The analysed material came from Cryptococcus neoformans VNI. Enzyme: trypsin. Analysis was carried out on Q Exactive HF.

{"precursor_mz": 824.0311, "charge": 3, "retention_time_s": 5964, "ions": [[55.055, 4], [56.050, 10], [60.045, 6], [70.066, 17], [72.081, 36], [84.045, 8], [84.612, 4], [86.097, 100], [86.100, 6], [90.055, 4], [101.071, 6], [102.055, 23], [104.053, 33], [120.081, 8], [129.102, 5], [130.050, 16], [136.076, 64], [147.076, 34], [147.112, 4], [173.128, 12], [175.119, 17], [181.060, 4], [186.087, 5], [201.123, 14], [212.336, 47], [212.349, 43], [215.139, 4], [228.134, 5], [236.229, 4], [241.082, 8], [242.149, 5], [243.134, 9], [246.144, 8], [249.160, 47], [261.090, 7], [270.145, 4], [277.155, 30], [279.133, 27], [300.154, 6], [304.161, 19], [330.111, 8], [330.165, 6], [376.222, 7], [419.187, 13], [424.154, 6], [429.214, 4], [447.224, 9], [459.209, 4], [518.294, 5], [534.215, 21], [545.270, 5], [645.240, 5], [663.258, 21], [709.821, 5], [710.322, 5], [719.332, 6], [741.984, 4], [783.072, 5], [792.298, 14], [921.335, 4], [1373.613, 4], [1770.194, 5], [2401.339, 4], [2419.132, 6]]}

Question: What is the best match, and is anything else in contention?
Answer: YIVGGHVAEYMESLEEEDDER
Posterior probability: 0.99

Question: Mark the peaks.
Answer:
60.045,S immonium
72.081,V immonium
84.045,E-H2O immonium
86.097,L/I immonium
102.055,E immonium
104.053,M immonium
136.076,Y immonium
173.128,int(SL-CO)
175.119,y1+
201.123,int(SL)
215.139,int(LE-CO)
243.134,int(LE)
249.160,a2+
261.090,int(ME)
277.155,b2+
300.154,int(VAE)
304.161,y2+
330.165,int(ESL)
376.222,b3+
419.187,y3+
424.154,int(EYM)
459.209,int(ESLE)
534.215,y4+
545.270,b10++
645.240,y5-H2O+
663.258,y5+
709.821,b13-H2O++
710.322,b13-H2O++ 13C
792.298,y6+
921.335,y7+

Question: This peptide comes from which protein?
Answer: Large subunit ribosomal protein L5e (CNAG_02928, J9VMD3), residues 199 to 219.